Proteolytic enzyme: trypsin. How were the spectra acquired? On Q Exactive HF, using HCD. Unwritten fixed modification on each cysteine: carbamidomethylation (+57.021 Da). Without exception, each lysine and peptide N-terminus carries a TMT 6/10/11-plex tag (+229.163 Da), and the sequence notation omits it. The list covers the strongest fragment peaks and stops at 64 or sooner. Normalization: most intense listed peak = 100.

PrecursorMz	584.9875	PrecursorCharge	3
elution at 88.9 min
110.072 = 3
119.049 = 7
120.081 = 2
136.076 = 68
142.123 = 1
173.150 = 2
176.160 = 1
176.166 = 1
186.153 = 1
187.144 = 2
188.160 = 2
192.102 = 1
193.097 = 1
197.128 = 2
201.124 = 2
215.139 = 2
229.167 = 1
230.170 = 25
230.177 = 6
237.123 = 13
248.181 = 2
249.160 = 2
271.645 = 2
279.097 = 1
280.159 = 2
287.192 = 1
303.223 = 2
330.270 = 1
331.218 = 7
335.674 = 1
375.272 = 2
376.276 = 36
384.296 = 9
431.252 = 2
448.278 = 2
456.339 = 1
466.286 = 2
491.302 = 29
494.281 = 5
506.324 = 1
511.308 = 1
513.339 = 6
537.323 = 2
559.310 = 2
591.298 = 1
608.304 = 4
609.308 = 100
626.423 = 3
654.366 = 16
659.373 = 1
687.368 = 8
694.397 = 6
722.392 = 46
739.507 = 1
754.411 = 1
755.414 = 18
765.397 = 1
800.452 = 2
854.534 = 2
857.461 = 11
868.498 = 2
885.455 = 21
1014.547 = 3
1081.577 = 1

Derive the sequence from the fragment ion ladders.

The uncharged mass of the precursor at m/z 584.9875 (3+) is 1751.941 Da.

y series, read from the C-terminus, beginning at water plus a proton (19.018):
y1 376.276: +357.258 = K(+229.16)
y2 491.302: +115.026 = D
y3 654.366: +163.064 = Y
y4 755.414: +101.048 = T
y5 868.498: +113.084 = L/I
MH+ exceeds the last y ion by 884.45, corresponding to an unresolved gap

b series | from N-terminus | start H+ (1.007):
b1 331.218: +330.211 = T with the terminal +229.16
b2 494.281: +163.063 = Y
b3 609.308: +115.027 = D
b4 722.392: +113.084 = L/I
b5 885.455: +163.063 = Y

Match = TYDLYITYDK, mass (calc.) = 1751.939 Da. The masses do not tell L from I, so that choice is not read from the ladders.

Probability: 99%
Peak identities: 136.08 [Imm-Y]; 187.14 [internal IT-CO]; 197.13 [internal IT-H2O]; 215.14 [internal IT]; 230.17 [intact tag]; 279.10 [internal YD]; 303.22 [a1]; 331.22 [b1]; 376.28 [y1]; 466.29 [a2]; 491.30 [y2]; 494.28 [b2]; 591.30 [b3-H2O]; 609.31 [b3]; 654.37 [y3]; 694.40 [a4]; 722.39 [b4]; 755.41 [y4]; 857.46 [a5]; 868.50 [y5]; 885.46 [b5]; 1081.58 [b7-H2O]